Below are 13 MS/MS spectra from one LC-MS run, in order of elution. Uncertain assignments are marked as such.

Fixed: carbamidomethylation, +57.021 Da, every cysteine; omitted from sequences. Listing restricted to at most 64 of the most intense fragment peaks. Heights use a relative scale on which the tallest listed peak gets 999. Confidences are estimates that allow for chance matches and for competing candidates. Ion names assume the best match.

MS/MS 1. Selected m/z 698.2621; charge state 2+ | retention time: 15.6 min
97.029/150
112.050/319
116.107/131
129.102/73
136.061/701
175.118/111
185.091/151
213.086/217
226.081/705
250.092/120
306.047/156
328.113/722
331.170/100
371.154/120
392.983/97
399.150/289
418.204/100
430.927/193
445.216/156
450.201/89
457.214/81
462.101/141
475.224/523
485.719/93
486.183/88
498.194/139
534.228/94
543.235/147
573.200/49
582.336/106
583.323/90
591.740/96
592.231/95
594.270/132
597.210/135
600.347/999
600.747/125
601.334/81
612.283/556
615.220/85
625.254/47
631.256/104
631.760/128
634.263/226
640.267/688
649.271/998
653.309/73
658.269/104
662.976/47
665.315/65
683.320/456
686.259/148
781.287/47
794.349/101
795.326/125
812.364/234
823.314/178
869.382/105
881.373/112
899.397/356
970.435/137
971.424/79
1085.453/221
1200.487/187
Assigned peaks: y1 175.118, a2 185.091, b2 213.086, b3 328.113, y3-H3PO4 331.170, a4 371.154, b4 399.150, y4-H3PO4 418.204, y9-H3PO4^2 450.201, y5-H3PO4 475.224, y10-H3PO4^2 485.719, b5 486.183, y11-H3PO4^2 543.235, y5 573.200, b6-H2O 597.210, y12-H3PO4^2 600.747, y6-H3PO4 612.283, b6 615.220, precursor-H3PO4^2 649.271, a7 658.269, y7-H3PO4 683.320, b7 686.259, y7 781.287, a8 795.326, y8-H3PO4 812.364, b8 823.314, y9-H3PO4 899.397, y10-H3PO4 970.435, y11-H3PO4 1085.453, y12-H3PO4 1200.487
Plausible peptides:
- PDDASEAHGSS(ph)SR: 0.45
- PDDASEAHGSSS(ph)R: 0.35
- PDDASEAHGS(ph)SSR: 0.20
The peaks do not settle the modification site.
Measured neutral mass: 1394.510 Da

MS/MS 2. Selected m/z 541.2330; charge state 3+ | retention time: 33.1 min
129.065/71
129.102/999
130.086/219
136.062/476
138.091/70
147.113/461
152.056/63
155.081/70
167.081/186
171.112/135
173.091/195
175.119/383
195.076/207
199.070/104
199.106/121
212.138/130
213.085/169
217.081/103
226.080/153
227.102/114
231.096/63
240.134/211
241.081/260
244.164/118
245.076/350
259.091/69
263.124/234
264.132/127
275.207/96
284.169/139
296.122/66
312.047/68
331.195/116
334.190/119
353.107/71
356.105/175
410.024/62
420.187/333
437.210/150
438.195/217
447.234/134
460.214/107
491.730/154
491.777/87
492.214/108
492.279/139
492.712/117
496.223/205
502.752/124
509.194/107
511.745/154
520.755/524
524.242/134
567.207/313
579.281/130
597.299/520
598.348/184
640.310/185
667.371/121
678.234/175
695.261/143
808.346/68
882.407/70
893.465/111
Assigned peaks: y1-H2O 129.102, y1-NH3 130.086, y1 147.113, a2 217.081, b2 245.076, y2 284.169, y9-H2O^2 511.745, y9^2 520.755, y5-H2O 579.281, y5 597.299, y12-H3PO4^2 640.310
Plausible peptides:
- EN(deam)GS(ph)IGEEKPSEHK: 0.45
- ENGS(ph)IGEEKPSEHK as its M+1 isotope: 0.40
The extra dalton could be deamidation or an isotope peak.
From protein: BTB/POZ domain-containing protein 8 (C1H1orf146, A0A5F8A6B3)
Measured neutral mass: 1620.677 Da

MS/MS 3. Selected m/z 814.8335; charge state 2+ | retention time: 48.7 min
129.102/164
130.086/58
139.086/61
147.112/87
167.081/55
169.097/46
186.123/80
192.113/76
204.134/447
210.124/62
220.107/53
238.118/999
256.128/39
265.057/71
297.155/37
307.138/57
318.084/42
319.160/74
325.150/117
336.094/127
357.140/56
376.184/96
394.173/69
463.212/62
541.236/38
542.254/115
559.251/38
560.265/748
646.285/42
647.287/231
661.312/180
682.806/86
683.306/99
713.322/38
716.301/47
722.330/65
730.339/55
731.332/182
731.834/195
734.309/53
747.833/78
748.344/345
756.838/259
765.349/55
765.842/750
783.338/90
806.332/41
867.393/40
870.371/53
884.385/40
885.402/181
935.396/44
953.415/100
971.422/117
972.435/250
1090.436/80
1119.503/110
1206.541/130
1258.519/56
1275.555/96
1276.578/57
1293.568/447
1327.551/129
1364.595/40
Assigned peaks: y1-H2O 129.102, y1-NH3 130.086, y1 147.112, b2-H2O 167.081, internal-PA 169.097, y2-H2O 186.123, y2 204.134, b3-H2O 238.118, b3 256.128, y3 319.160, b4-H2O 325.150, internal-PSGN(deam) 357.140, y4 376.184, y5 463.212, y6-H2O 542.254, b6-H2O 559.251, y6 560.265, b7-H2O 646.285, y7 661.312, y15-H3PO4^2 722.330, y8-H3PO4 730.339, precursor-H3PO4^2 765.842, b8-H2O 783.338, y9-H3PO4 867.393, b9-H3PO4 870.371, b10-H3PO4 971.422, y13-H3PO4 1275.555, b14-H3PO4 1327.551
Plausible peptides:
- SPASSFSHS(ph)TPSGN(deam)GK: 0.85
Formula: C64H98N19O29P
Mass error: +0.6 ppm
Measured neutral mass: 1627.652 Da
Order not fixed by the main ion series: S1-A3, S4-S9

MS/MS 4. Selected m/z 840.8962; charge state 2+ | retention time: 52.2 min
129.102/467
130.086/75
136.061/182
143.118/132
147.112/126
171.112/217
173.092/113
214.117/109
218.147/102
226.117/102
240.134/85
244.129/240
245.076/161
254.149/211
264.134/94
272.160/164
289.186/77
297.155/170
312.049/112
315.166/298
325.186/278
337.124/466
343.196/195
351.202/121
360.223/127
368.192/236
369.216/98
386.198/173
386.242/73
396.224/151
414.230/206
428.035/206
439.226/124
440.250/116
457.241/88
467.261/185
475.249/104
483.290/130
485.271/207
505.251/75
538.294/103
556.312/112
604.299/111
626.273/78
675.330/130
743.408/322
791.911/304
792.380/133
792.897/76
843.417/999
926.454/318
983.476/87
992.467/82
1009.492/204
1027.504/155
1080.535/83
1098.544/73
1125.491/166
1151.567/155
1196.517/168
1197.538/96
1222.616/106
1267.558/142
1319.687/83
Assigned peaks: y1-H2O 129.102, y1-NH3 130.086, a2 143.118, y1 147.112, b2 171.112, internal-TA 173.092, internal-AAA 214.117, y2 218.147, internal-TAA-H2O 226.117, internal-PAA 240.134, internal-TAA 244.129, internal-ED 245.076, b3-H2O 254.149, b3 272.160, y3 289.186, internal-TAAA 315.166, b4-H2O 325.186, b4 343.196, y4 360.223, a5 386.242, b5-H2O 396.224, b5 414.230, y5-H2O 457.241, b6-H2O 467.261, y5 475.249, b6 485.271, b7-H2O 538.294, b7 556.312, y6 604.299, y7 675.330, precursor-H3PO4^2 791.911, y9 843.417, y10-H3PO4 926.454, y11-H3PO4 1027.504, y12-H3PO4 1098.544, y11 1125.491, y12 1196.517, y13 1267.558
Plausible peptides:
- AVTAAAATT(ph)PAAEDAAAK: 0.95
Formula: C67H114N19O29P
Mass error: +0.7 ppm
Measured neutral mass: 1679.778 Da
Order not fixed by the main ion series: A1-V2, T8-T9, P10-A11

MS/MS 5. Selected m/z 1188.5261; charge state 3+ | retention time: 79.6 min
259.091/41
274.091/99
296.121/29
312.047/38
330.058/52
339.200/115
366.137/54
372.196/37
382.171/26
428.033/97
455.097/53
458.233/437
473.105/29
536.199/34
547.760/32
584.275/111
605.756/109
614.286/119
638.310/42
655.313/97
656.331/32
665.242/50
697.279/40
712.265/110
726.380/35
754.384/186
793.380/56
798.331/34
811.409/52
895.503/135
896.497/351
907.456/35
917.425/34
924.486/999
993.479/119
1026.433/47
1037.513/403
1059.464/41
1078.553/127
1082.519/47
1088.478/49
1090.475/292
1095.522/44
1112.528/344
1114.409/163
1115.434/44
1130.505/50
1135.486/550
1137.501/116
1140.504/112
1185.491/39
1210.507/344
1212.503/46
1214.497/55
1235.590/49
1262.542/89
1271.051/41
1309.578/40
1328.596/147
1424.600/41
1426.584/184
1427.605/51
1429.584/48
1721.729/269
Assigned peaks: b4 372.196, y4 458.233, b6 584.275, y12^2 605.756, y6-H3PO4 614.286, b7 655.313, y6 712.265, b8 754.384, b9-H2O 793.380, b9 811.409, a10 896.497, b10-NH3 907.456, b10 924.486, y10 1026.433, b12 1078.553, y22-H3PO4^2 1088.478, b24^2 1112.528, y24-H2O^2 1185.491, y12 1210.507, y27-H3PO4^2 1271.051, y14-H3PO4 1328.596, y14 1426.584
Plausible peptides:
- SAGRPDAVGLPGPGGSEDTNSDVSEPSGSAVSS(ph)PGER as its M+1 isotope: 0.70
- SAGRPDAVGLPGPGGSEDTNSDVSEPSGSAVS(ph)SPGER as its M+1 isotope: 0.15
The peaks do not settle the modification site.
From protein: Dihydropyrimidinase-related protein 1 (CRMP1, A0A5F7ZNS2)
Measured neutral mass: 3562.556 Da (M+1 peak)

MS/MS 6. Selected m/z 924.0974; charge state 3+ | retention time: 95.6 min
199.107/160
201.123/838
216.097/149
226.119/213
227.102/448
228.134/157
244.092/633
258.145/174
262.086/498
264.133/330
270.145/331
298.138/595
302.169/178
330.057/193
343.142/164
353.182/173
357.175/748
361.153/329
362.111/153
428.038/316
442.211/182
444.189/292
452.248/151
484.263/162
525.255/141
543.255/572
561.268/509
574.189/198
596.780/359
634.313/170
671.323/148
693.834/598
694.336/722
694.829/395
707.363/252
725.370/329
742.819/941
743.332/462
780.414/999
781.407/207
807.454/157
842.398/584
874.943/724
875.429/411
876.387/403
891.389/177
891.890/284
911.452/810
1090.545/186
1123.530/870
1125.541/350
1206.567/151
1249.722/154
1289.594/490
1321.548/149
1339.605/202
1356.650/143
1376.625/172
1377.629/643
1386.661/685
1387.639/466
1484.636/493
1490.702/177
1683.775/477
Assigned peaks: internal-PE-CO 199.107, b2 201.123, internal-QP 226.119, internal-PE 227.102, internal-VQ 228.134, internal-TC 262.086, internal-PEA 298.138, b3 302.169, internal-VTC-H2O 343.142, internal-VTC 361.153, internal-PPS(ph) 362.111, b4-H2O 444.189, y4 484.263, b5-H2O 543.255, b5 561.268, internal-PPS(ph)PD 574.189, y11-H3PO4^2 596.780, y13-H3PO4^2 693.834, y13-H3PO4^2+i 694.336, y13^2 742.819, y7 780.414, y16-H3PO4^2 842.398, y16^2 891.389, y16^2+i 891.890, y8 911.452, y10 1123.530, y12-H3PO4 1289.594, y13-H3PO4 1386.661, y13 1484.636, y16-H3PO4 1683.775
Plausible peptides:
- TVTCVTVVQPEAPPS(ph)PDMPQAATHR as its M+1 isotope: 0.90
Formula: C114H186N33O41PS2
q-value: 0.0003
Measured neutral mass: 2769.270 Da (M+1 peak)
Order not fixed by the main ion series: T1-V2, C4-V5, T6-Q9, P10-A12, P13-S15, P16-D17, P19-A21, A22-R25

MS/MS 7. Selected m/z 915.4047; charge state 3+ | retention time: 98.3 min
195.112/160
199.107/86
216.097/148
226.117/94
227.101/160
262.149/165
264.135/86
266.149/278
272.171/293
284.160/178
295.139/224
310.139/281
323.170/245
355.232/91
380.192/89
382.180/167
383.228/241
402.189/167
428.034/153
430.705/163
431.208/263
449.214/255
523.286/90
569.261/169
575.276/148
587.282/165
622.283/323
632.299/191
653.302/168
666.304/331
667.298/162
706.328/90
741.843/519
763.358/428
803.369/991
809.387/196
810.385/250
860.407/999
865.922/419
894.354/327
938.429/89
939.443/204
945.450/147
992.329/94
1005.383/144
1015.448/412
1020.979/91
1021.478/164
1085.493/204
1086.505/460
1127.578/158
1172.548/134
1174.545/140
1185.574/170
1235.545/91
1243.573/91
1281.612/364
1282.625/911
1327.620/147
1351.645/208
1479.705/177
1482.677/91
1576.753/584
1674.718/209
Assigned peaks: y7^2 402.189, b6-H2O 569.261, y5 575.276, b6 587.282, b7-NH3 667.298, y7 803.369, y9 1015.448
Plausible peptides:
- TASQQAPPHIELSNSS(ph)PDPMAEAER as its M+1 isotope: 0.35
- TASQQAPPHIELS(ph)NSSPDPMAEAER as its M+1 isotope: 0.05
- TASQQAPPHIELSNS(ph)SPDPMAEAER as its M+1 isotope: 0.05
- T(ph)ASQQAPPHIELSNSSPDPMAEAER as its M+1 isotope: 0.05
The peaks do not settle the modification site.
Measured neutral mass: 2743.192 Da (M+1 peak)

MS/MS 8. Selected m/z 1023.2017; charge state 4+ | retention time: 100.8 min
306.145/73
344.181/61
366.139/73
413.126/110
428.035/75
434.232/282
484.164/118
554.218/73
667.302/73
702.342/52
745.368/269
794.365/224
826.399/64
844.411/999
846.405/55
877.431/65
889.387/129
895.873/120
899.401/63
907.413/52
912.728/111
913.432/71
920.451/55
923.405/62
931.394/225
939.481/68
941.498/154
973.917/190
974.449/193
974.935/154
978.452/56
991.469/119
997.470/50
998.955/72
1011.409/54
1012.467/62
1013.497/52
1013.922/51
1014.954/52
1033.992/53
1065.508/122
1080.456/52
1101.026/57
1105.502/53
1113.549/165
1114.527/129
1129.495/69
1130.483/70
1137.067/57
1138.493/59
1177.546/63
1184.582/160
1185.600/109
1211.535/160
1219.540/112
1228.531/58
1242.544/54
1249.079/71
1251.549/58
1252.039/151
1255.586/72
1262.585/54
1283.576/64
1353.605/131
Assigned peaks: y4 434.232, b5 554.218, b6 667.302, y15-H3PO4^2 745.368, y15^2 794.365, y8-H2O 826.399, y8 844.411, b16^2 895.873, y17^2 907.413, b25^3 912.728, y9-H3PO4 913.432, b17^2 931.394, y19-H2O^2 991.469, y9 1011.409, y21-H3PO4^2 1065.508, b20-NH3^2 1080.456, y22-H3PO4^2 1101.026, y21-H2O^2 1105.502, y11-H3PO4 1113.549, y21^2 1114.527, b21-H2O^2 1129.495, b21^2 1138.493, y12-H3PO4 1184.582, y11 1211.535, b23-H2O^2 1242.544, b23^2 1251.549, y13 1353.605
Plausible peptides:
- EETGHLM(ox)QAEDTSHHAAPMSVPEPHAATVS(ph)PPTDGTTR as its M+1 isotope: 0.90
Formula: C166H259N50O65PS2
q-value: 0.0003
Measured neutral mass: 4088.778 Da (M+1 peak)
Order not fixed by the main ion series: E1-H5, M7-A16, P18-V21, P22-E23, P24-H25, T28-V29, P31-D34, G35-R38

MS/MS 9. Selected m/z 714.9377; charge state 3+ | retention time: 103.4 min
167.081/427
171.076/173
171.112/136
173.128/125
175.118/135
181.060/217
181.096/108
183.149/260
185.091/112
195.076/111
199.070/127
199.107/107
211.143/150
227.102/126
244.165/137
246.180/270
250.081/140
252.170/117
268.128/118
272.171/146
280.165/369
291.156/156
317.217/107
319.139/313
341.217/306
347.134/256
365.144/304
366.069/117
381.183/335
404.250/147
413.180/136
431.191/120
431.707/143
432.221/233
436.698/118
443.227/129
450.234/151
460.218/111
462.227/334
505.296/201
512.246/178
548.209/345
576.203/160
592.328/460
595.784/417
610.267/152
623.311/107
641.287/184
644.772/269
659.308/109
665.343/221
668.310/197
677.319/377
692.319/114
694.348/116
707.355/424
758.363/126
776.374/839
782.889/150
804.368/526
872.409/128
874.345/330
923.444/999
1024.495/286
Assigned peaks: b2-H2O 199.070, y2 246.180, y3 317.217, b3-H2O 366.069, y4 404.250, y9-H3PO4^2 462.227, y5 505.296, b5-H2O 576.203, y6 592.328, y11^2 610.267, y12-H3PO4^2 644.772, b6-H3PO4 659.308, y7 707.355, y8-H3PO4 776.374, y8 874.345, y9-H3PO4 923.444, y10-H3PO4 1024.495
Plausible peptides:
- ESS(ph)PLYS(ph)PTFS(ph)DSTSAVK: 0.65
- ES(ph)SPLYS(ph)PTFS(ph)DSTSAVK: 0.25
- ES(ph)S(ph)PLYSPTFS(ph)DSTSAVK: 0.05
The peaks do not settle the modification site.
Measured neutral mass: 2141.791 Da

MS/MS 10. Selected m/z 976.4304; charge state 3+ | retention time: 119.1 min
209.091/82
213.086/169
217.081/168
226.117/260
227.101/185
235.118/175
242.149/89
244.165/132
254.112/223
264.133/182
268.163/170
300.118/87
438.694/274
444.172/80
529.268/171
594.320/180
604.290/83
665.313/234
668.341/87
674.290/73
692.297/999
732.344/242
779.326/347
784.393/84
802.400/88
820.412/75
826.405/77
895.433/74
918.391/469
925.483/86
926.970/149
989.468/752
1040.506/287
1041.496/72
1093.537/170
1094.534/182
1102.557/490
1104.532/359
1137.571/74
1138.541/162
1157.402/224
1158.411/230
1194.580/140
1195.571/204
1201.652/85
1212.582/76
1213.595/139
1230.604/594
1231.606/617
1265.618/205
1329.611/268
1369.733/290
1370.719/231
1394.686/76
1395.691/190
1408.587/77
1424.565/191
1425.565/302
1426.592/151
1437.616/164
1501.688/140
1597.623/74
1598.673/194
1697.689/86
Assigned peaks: b2 235.118, y2 244.165, internal-PAV 268.163, internal-SDP 300.118, b9^2 438.694, internal-PGSSD 444.172, y6-H3PO4 594.320, y6-H2O 674.290, y6 692.297, b8 779.326, y8-H3PO4 820.412, b17-H3PO4^2 826.405, y8 918.391, b10 989.468, b11 1102.557, b12-H2O 1212.582, b12-H2O+i 1213.595, b12 1230.604, b12+i 1231.606, y15-H3PO4 1598.673
Plausible peptides:
- HPTPGSSDPLIQPSS(ph)PAVCPEPPSS(ph)PK as its M+1 isotope: 0.55
- HPTPGSSDPLIQPS(ph)SPAVCPEPPSS(ph)PK as its M+1 isotope: 0.15
- HPTPGSSDPLIQPSS(ph)PAVCPEPPS(ph)SPK as its M+1 isotope: 0.10
The peaks do not settle the modification site.
Measured neutral mass: 2926.269 Da (M+1 peak)

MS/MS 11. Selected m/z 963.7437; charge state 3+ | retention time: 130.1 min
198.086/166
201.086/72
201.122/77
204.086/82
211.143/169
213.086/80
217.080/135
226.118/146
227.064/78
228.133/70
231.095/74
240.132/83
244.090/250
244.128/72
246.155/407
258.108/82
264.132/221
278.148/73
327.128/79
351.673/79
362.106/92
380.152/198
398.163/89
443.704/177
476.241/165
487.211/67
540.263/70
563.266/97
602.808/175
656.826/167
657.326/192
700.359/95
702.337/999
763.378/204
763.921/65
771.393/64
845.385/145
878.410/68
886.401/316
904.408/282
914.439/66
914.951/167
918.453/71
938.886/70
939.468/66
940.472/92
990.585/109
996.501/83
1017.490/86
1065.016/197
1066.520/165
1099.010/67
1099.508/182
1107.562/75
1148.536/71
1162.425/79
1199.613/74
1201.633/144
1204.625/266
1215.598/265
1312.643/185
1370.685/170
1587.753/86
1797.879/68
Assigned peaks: b2 201.086, internal-IS 201.122, internal-PI 211.143, internal-ET-H2O 213.086, internal-ET 231.095, y2 246.155, y6^2 351.673, internal-PS(ph)P 362.106, b4-H3PO4 398.163, y7-H2O^2 443.704, y4 476.241, y11^2 656.826, y11^2+i 657.326, y6 702.337, y7-H2O 886.401, y7 904.408, y8 1017.490, y19^2 1065.016, y20^2 1148.536, y10 1215.598, y11 1312.643, y14 1587.753, y16 1797.879
Plausible peptides:
- EAQS(ph)PS(ph)PPHPISMGPPTLW(ox)PETEAR as its M+1 isotope: 0.95
Formula: C120H184N32O45P2S
Measured neutral mass: 2888.209 Da (M+1 peak)
Order not fixed by the main ion series: E1-A2, Q3-P5, P7-H9, P10-I11, S12-G14, P16-T17, P20-E21, T22-E23, A24-R25

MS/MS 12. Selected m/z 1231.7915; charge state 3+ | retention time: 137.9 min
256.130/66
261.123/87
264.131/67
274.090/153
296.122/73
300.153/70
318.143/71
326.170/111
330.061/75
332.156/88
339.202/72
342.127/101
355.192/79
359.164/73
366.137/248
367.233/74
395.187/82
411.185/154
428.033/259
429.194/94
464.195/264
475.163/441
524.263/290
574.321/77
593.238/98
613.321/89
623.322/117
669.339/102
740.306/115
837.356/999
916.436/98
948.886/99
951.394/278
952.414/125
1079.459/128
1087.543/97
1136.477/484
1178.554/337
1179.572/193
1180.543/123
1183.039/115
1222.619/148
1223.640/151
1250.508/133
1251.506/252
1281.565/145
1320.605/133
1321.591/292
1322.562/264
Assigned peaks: internal-PYA 332.156, y4 464.195, y5 593.238, y6 740.306, y7 837.356, y8 951.394, y10 1079.459, y11 1136.477, y12 1251.506
Plausible peptides:
- GQPYATEWSDDES(ph)GNPFGGS(ph)EAN(deam)GGANPFEDDSK: 0.50
- GQPYAT(ph)EWSDDESGNPFGGS(ph)EANGGANPFEDDSK as its M+1 isotope: 0.05
- GQPYATEWS(ph)DDESGNPFGGS(ph)EANGGANPFEDDSK as its M+1 isotope: 0.05
- GQPYAT(ph)EWS(ph)DDESGNPFGGSEANGGANPFEDDSK as its M+1 isotope: 0.05
Measured neutral mass: 3692.353 Da

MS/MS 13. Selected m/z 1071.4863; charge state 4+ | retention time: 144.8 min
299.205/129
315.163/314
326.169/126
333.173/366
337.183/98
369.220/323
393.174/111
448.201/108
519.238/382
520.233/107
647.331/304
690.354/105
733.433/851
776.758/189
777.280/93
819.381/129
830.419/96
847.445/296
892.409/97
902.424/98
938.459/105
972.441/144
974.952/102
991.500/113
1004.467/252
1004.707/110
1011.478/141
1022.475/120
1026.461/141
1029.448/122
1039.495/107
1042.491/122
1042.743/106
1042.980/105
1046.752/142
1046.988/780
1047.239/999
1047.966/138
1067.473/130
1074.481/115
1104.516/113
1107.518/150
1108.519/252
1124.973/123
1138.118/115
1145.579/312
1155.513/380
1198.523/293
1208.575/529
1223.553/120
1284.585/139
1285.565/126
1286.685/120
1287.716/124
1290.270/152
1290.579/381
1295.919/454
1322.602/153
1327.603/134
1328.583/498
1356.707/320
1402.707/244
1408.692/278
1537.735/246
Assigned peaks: b3 299.205, y3-H2O 315.163, y9^3 326.169, y3 333.173, y4 448.201, y5 519.238, y6 647.331, internal-PDLVHQ 690.354, y8-NH3 830.419, y8 847.445, y16^2 902.424, b17^2 938.459, b18-NH3^2 1011.478, precursor-H3PO4^4 1046.752, y10 1107.518, y10+i 1108.519, y22-H3PO4^2 1198.523, y11 1208.575, b12 1287.716, y35^3 1328.583, b13 1402.707, y13 1408.692, y14 1537.735
Plausible peptides:
- VAKPDLVHQEAVDKEESYES(ph)SGEHESLTMESLKADEGK as its M+1 isotope: 0.40
- VAKPDLVHQEAVDKEESYESS(ph)GEHESLTMESLKADEGK as its M+1 isotope: 0.25
- VAKPDLVHQEAVDKEES(ph)YESSGEHESLTMESLKADEGK as its M+1 isotope: 0.20
The peaks do not settle the modification site.
Measured neutral mass: 4281.916 Da (M+1 peak)

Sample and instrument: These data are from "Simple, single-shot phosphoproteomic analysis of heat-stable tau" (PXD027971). Organisms in this study: Macaca mulatta and Rattus norvegicus. The study develops an antibody-free, single-shot LC-MS/MS method to profile phosphorylation across the whole heat-stable tau protein, first in young versus aged rat frontal cortex and then in rhesus macaque prefrontal cortex. Macaques of different ages, young (<18 years) and aged (>18 years), including an aged animal with known low tau phosphorylation, were analysed. Each sample was run as total lysate and after TiO2 phosphopeptide enrichment, using either DTT or TCEP reduction. Sample details: material: dorsolateral prefrontal cortex; time: 25.3 years of age; age group: aged; extract: heat-stable fraction, TiO2 phosphopeptide enrichment. Proteolysis was carried out with trypsin. Instrument | Q Exactive.